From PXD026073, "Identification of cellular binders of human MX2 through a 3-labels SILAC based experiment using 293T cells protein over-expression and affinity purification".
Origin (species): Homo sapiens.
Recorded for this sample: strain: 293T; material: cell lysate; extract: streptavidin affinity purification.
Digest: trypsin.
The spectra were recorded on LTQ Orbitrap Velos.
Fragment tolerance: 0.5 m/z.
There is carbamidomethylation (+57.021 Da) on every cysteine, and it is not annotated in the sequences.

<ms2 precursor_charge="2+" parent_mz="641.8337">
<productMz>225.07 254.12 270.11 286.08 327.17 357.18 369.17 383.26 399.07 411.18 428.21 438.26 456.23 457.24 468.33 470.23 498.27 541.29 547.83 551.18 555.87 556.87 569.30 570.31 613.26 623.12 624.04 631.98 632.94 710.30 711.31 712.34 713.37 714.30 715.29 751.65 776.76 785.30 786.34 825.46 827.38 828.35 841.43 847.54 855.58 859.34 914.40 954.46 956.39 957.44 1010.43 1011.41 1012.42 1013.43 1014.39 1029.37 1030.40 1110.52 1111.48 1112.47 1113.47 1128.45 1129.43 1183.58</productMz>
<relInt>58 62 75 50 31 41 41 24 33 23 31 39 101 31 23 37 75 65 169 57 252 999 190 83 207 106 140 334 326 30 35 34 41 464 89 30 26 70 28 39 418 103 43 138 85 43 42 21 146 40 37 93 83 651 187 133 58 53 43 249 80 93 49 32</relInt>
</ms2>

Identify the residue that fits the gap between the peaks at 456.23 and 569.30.
Measured gap 113.07 versus residue mass 113.08: a match to leucine or isoleucine (L/I).

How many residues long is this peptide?
The peptide is 12 residues long.

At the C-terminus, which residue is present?
Lysine, K.

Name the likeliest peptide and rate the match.
* VAVGELTDEDVK[Label:13C(6)15N(2)] 99%

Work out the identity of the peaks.
254.12 [y(2)] | 270.11 [b(3)] | 327.17 [b(4)] | 369.17 [y(3)] | 428.21 [a(5)] | 438.26 [b(5)-H2O] | 456.23 [b(5)] | 457.24 [b(5) M+1] | 498.27 [y(4)] | 541.29 [a(6)] | 547.83 [y(10)-H2O 2+] | 551.18 [b(6)-H2O] | 556.87 [y(10) 2+] | 569.30 [b(6)] | 570.31 [b(6) M+1] | 613.26 [y(5)] | 714.30 [y(6)] | 715.29 [y(6) M+1] | 785.30 [b(8)] | 786.34 [b(8) M+1] | 827.38 [y(7)] | 828.35 [y(7) M+1] | 914.40 [b(9)] | 956.39 [y(8)] | 957.44 [y(8) M+1] | 1011.41 [b(10)-H2O] | 1013.43 [y(9)] | 1014.39 [y(9) M+1] | 1029.37 [b(10)] | 1030.40 [b(10) M+1] | 1110.52 [b(11)-H2O] | 1111.48 [b(11)-H2O M+1] | 1112.47 [y(10)] | 1113.47 [y(10) M+1] | 1128.45 [b(11)] | 1129.43 [b(11) M+1] | 1183.58 [y(11)]